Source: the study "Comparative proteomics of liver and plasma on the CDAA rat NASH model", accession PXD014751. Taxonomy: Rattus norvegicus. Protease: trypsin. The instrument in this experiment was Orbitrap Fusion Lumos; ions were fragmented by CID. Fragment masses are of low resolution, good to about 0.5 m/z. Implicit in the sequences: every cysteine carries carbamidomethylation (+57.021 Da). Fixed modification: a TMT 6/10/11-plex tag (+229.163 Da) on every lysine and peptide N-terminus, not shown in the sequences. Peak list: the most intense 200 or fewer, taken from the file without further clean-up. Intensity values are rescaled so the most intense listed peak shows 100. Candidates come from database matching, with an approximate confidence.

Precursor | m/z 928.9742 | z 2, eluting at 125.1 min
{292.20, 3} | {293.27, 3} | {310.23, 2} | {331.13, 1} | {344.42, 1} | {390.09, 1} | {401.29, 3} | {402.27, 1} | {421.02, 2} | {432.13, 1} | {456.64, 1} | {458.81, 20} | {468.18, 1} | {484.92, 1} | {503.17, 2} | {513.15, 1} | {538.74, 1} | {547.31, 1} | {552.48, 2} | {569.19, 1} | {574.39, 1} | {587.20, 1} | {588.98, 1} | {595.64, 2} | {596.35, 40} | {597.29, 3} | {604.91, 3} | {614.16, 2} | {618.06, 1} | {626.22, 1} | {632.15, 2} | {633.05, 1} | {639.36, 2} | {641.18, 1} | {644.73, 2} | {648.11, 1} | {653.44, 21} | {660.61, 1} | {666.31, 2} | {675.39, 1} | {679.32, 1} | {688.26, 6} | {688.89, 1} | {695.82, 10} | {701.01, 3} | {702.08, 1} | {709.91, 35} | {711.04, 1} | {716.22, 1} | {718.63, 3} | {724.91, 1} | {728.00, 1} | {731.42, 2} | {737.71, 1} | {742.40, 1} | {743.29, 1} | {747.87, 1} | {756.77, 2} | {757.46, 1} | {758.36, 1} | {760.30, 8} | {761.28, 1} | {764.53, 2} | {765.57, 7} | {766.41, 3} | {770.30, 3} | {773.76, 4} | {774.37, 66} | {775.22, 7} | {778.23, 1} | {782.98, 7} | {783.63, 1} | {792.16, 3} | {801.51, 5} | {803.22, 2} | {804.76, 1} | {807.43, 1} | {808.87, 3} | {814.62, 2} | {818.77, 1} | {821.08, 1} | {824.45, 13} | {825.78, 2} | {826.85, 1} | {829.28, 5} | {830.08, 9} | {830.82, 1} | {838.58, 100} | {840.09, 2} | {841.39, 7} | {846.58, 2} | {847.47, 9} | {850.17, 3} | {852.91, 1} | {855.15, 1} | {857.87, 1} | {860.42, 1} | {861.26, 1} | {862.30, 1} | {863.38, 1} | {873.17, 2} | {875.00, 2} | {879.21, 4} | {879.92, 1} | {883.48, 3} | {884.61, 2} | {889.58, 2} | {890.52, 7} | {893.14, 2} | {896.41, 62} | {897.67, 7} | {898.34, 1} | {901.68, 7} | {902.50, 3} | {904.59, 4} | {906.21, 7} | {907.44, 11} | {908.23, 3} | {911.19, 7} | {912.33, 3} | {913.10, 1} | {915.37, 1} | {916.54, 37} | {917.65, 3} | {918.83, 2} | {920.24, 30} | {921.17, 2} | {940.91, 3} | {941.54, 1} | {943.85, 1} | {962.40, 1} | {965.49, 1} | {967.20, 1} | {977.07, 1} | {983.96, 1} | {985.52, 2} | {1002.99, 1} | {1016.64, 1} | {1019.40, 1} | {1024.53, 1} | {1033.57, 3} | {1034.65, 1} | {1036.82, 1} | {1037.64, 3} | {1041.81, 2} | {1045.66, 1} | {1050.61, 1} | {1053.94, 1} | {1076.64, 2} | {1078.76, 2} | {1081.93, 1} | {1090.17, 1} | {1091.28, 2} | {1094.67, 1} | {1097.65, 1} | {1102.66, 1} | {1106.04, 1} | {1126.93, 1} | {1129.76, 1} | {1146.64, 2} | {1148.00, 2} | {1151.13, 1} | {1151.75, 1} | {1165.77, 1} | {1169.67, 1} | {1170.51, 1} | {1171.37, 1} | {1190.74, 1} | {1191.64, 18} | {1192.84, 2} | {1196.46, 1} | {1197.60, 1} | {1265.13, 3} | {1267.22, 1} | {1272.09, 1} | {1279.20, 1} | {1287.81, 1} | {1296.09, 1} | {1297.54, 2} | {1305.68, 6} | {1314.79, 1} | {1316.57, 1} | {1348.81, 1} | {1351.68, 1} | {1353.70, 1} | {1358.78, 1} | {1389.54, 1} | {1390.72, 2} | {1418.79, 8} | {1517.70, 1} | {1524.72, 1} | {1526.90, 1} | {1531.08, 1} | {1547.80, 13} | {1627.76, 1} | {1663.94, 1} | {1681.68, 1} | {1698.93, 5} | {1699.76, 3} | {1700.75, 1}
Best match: TKIDCDNLEQY
Estimated confidence: very high, 99%
Next best: -
Modifications: only the fixed ones | Molecular formula: C74[13C]8H131N17[15N]2O27S | Monoisotopic mass: 1855.9392 Da | Error: -2.9 ppm | Matched intensity: 46% | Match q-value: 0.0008 | Source protein: ATP-dependent RNA helicase DDX1 (Ddx1, Q641Y8) | Residues: 515-525 | Taxon: Rattus norvegicus | Neutral mass: 1855.934 Da | Order not fixed by the main ion series: T1-I3, C5-D6
Fragment assignments:
ion	m/z
y(2)-H2O	292.20
b(6)++	596.35
b(7)++	653.44
y(5)	666.31
b(8)++	709.91
b(9)++	774.37
b(3)	801.51
b(10)++	838.58
b(4)	916.54
b(4) 13C	917.65
precursor-H2O++	920.24
b(6)	1191.64
b(7)	1305.68
a(8)	1390.72
b(8)	1418.79
b(9)	1547.80